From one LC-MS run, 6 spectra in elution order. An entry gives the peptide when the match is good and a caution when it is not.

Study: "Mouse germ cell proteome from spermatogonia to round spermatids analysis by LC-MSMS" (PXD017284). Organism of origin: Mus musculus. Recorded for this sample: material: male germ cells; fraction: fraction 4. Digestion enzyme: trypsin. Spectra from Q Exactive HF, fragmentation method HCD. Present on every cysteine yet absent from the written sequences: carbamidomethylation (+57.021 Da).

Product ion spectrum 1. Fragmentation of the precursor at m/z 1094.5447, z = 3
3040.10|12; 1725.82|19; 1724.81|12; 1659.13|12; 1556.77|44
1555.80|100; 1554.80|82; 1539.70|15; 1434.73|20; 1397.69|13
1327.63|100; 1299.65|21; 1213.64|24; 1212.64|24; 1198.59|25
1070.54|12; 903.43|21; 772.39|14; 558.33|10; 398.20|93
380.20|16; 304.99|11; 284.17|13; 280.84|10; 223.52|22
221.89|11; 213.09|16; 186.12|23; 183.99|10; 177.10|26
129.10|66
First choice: GFQPSRPTAQQEPDGKPASSPVIMASQTTHK at M+3 (90%)
Calculated mass: 3277.6150 Da
Cleavages seen: 10 of 30
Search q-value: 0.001
Taxon: Mus musculus
Measured neutral mass: 3280.612 Da (M+3 peak)
Residues whose order the peaks leave open: G1-Q10, P13-D14, G15-K16, P17-S19, P21-I23, A25-T29, H30-K31
What each peak is: y1-H2O = 129.10, a2 = 177.10, int GK = 186.12, int PD = 213.09, y2 = 284.17, int PTAQ = 398.20, y7 = 772.39, y8 = 903.43, b10 = 1070.54, b11 = 1198.59, y11 = 1212.64, y11 13C = 1213.64, y12 = 1299.65, b12 = 1327.63, b14 = 1539.70, y15 = 1554.80, y15 13C = 1555.80, b16 = 1724.81

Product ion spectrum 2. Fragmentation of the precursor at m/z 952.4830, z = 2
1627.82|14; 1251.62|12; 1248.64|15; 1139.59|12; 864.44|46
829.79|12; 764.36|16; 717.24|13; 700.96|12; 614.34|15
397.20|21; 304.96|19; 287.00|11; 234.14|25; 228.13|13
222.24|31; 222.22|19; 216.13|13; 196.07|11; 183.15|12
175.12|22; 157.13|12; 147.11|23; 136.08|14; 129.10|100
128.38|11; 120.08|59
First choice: KFMDELFKPQELYSK at M+1 (90%)
Calculated mass: 1901.9597 Da
Cleavages seen: 6 of 14
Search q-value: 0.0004
Taxon: Mus musculus
Measured neutral mass: 1902.951 Da (M+1 peak)
Residues whose order the peaks leave open: K1-F2, M3-L6, F7-K8, P9-L12
What each peak is: imm. F = 120.08, y1-H2O = 129.10, imm. Y = 136.08, y1 = 147.11, y2-H2O = 216.13, y2 = 234.14, y3 = 397.20, b6 = 764.36, y7 = 864.44, y9 = 1139.59, y13 = 1627.82

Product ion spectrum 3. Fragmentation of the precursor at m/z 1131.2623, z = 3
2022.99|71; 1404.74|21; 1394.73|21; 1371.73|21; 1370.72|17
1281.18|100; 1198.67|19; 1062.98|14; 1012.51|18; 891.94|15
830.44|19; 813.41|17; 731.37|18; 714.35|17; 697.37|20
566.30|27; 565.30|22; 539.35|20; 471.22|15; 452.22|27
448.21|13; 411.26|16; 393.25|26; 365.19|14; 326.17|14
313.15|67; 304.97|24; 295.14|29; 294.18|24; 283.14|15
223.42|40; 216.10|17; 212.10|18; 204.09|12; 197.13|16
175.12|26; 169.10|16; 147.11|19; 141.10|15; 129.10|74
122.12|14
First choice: APNTSLFVPLTVKPQGPSADGDVGAELTRPLDK at M+1 (90%)
Calculated mass: 3389.7831 Da
Cleavages seen: 9 of 32
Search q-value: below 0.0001
Taxon: Mus musculus
Measured neutral mass: 3390.765 Da (M+1 peak)
Residues whose order the peaks leave open: A1-P2, T4-S5, L6-F7, P9-K13, P14-D20, G21-D22, V23-D32
What each peak is: y1-H2O = 129.10, a2 = 141.10, y1 = 147.11, b2 = 169.10, b3 = 283.14, int PNT-H2O = 295.14, int PNT = 313.15, int VPLT = 411.26, b5 = 471.22, int PLTVK = 539.35, b6-H2O = 566.30, b7-NH3 = 714.35, b7 = 731.37, b8-NH3 = 813.41, b8 = 830.44, y11 = 1198.67, y25++ = 1281.18, y13 = 1370.72, y13 13C = 1371.73, y20 = 2022.99

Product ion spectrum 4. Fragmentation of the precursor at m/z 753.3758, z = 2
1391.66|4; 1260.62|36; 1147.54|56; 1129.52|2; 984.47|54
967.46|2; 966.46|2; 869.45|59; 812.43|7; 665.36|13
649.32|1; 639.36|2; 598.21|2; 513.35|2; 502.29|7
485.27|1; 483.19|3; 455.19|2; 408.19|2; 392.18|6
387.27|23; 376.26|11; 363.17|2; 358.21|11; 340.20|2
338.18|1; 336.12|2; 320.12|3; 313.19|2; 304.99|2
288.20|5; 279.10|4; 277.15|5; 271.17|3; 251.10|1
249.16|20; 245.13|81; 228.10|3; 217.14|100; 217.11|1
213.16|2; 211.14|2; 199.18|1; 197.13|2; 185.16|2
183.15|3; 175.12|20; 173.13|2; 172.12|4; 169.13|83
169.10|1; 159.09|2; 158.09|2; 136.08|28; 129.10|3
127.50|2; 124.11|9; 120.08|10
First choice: LMLYDGFYDVLR at M+1 (99%)
Calculated mass: 1503.7432 Da
Cleavages seen: 11 of 11
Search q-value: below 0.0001
Taxon: Mus musculus
Measured neutral mass: 1504.737 Da (M+1 peak)
Residues whose order the peaks leave open: none
What each peak is: imm. F = 120.08, imm. Y = 136.08, y1-NH3 = 158.09, y1 = 175.12, int VL-CO = 185.16, int VL = 213.16, a2 = 217.14, b2 = 245.13, int LY-CO = 249.16, int YD-CO = 251.10, y2-NH3 = 271.17, int LY = 277.15, int YD = 279.10, y2 = 288.20, int DGF = 320.12, int YDG = 336.12, b3-H2O = 340.20, b3 = 358.21, y3 = 387.27, int LYD = 392.18, int MLY = 408.19, int YDGF = 483.19, y4-NH3 = 485.27, y4 = 502.29, y5 = 665.36, y6 = 812.43, y7 = 869.45, y8-H2O = 966.46, y8-NH3 = 967.46, y8 = 984.47, y9-H2O = 1129.52, y9 = 1147.54, y10 = 1260.62, y11 = 1391.66

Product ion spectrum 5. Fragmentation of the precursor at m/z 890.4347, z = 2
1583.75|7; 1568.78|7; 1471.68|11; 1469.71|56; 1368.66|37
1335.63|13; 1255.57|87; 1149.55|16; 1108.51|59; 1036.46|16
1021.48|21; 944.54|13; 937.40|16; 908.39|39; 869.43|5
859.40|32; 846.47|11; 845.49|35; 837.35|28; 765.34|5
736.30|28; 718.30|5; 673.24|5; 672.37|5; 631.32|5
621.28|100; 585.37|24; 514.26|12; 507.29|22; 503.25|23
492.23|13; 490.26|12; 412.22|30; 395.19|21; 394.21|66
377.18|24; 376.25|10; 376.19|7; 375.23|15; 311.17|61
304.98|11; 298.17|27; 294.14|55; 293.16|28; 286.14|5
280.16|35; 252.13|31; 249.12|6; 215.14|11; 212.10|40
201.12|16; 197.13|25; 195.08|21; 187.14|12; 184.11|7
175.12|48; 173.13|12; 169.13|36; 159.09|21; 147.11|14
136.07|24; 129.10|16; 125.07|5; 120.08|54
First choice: NPVTIFSLATN(+0.98)EMWR (99%)
Calculated mass: 1778.8662 Da
Cleavages seen: 12 of 14
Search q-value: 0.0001
Taxon: Mus musculus
Measured neutral mass: 1778.855 Da
Residues whose order the peaks leave open: N1-P2, M13-W14
What each peak is: imm. F = 120.08, imm. W = 159.09, int PV-CO = 169.13, int VT-CO = 173.13, y1 = 175.12, a2 = 184.11, int TI-CO = 187.14, b2-NH3 = 195.08, int PV = 197.13, int VT = 201.12, b2 = 212.10, int TI = 215.14, int PVT-H2O = 280.16, b3-H2O = 293.16, b3-NH3 = 294.14, int PVT = 298.17, b3 = 311.17, b4-H2O = 394.21, b4-NH3 = 395.19, b4 = 412.22, y3 = 492.23, b5-H2O = 507.29, y4 = 621.28, b6 = 672.37, y5-H2O = 718.30, y5 = 736.30, y6 = 837.35, y7 = 908.39, y8 = 1021.48, y9 = 1108.51, y10 = 1255.57, y11 = 1368.66, y12 = 1469.71, y13 = 1568.78

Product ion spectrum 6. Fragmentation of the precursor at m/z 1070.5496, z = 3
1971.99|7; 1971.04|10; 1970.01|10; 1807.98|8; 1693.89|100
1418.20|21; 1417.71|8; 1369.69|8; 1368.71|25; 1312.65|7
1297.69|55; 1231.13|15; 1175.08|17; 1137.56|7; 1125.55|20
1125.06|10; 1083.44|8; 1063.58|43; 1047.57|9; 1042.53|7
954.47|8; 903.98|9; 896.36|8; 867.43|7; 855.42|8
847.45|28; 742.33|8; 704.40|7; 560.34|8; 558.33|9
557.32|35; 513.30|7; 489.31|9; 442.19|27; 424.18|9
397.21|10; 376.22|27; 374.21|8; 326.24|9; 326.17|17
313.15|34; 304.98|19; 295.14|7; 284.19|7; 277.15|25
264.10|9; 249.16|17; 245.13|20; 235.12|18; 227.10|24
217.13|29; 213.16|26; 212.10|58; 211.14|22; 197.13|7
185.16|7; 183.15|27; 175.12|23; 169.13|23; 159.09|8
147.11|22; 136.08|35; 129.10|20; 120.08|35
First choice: GNPN(+0.98)TESAAALVIYLPEVAPHPVYFPALEK at M+1 (40%); else GN(+0.98)PNTESAAALVIYLPEVAPHPVYFPALEK at M+1 (30%); else GNPNTESAAALVIYLPEVAPHPVYFPALEK at M+2 (20%)
A deamidated peptide is hard to tell from a heavier isotope of the unmodified one.
Measured neutral mass: 3208.627 Da (M+1 peak)
What each peak is under the best match: imm. F = 120.08, y1-H2O = 129.10, imm. Y = 136.08, y1 = 147.11, int ALV = 284.19, int PEV = 326.17, int LVI = 326.24, int YLP = 374.21, int VIY = 376.22, int PEVA = 397.21, int LVIY = 489.31, y5 = 557.32, y6 = 704.40, y15++ = 847.45, b10-H2O = 896.36, y16++ = 903.98, y9 = 1063.58, y11 = 1297.69, y12 = 1368.71, y15 = 1693.89, y17 = 1970.01